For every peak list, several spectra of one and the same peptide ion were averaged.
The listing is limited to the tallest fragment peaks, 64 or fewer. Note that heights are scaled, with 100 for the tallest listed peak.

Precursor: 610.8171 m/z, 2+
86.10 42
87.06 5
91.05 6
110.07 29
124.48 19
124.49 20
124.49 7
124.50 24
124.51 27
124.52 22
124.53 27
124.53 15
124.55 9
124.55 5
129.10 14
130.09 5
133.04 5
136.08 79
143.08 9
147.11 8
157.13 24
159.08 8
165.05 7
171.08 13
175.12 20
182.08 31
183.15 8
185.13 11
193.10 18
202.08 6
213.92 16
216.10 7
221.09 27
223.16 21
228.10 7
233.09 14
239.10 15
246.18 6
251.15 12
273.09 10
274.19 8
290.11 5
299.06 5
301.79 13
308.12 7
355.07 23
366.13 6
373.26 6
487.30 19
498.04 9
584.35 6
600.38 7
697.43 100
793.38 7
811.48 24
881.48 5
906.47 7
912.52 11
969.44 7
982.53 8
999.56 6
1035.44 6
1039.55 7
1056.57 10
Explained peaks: 175.12 y1+ +R, 274.19 y2+ +V, 373.26 y3+ +V, 487.30 y4+ +N, 600.38 y5+ +I, 697.43 y6+ +P, 221.09 b2+ +YG, 308.12 b3+ +S, 982.53 y9-H2O+, 1039.55 y10-H2O+, 290.11 b3-H2O+, 193.10 a2+, 86.10 imm(L/I), 87.06 imm(N), 136.08 imm(Y)
Proposed peptide: YGSTN(+0.98)PINVVR (prob. 0.99)
PTMs: deamidation on N5; Theoretical neutral mass: 1219.6197 Da; Matched intensity: 37%; Protein's organism: Escherichia coli

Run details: Species of origin: Escherichia coli. Which fragmentation method? HCD.